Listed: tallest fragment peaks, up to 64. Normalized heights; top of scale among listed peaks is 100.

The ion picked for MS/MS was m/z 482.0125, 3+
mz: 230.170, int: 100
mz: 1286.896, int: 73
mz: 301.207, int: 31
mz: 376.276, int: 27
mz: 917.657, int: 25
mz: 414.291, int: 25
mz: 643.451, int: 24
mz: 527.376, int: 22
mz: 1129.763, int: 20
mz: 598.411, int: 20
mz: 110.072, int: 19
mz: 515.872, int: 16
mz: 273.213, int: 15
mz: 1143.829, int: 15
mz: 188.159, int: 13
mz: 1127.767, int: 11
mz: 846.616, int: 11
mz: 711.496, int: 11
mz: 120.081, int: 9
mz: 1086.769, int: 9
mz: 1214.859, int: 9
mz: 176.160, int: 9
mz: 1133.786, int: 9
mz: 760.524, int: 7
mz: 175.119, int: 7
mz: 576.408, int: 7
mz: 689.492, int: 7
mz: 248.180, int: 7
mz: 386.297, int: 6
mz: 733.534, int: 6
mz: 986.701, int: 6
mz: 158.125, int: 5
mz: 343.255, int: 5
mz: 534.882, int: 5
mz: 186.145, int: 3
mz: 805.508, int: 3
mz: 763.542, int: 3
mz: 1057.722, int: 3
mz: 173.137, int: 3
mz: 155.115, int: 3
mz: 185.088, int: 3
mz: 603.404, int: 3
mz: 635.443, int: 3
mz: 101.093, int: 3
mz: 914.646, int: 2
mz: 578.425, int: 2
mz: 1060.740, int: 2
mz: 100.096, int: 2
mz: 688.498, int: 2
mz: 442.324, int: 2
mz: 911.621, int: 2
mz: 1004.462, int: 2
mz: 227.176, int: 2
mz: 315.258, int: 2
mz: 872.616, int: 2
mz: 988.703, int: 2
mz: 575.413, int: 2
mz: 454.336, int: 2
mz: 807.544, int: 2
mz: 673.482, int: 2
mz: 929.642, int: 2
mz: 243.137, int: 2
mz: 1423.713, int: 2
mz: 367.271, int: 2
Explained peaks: y1+ 376.28; y2+ 733.53; y2++ 367.27; y3+ 846.62; y4+ 917.66; y5++ 515.87; y6+ 1143.83; b1+ 301.21; b2+ 414.29; b3+ 527.38; b4+ 598.41; b5+ 711.50; b6++ 534.88; a1+ 273.21; a2+ 386.30; tag ion 230.17
ID: [+229.1629]-ALLALK[+229.1629]K[+229.1629], 0.75; else [+229.1629]-ALIALK[+229.1629]K[+229.1629], 0.20
Mass alone cannot separate the I and L versions.
Neutral mass: 1443.016 Da

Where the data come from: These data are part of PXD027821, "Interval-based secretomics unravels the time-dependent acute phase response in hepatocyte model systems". Species of origin: Homo sapiens. The sample: material: secretome (cell culture supernatant). Protein digestion was performed with trypsin. Measurements were performed with Q Exactive as the instrument.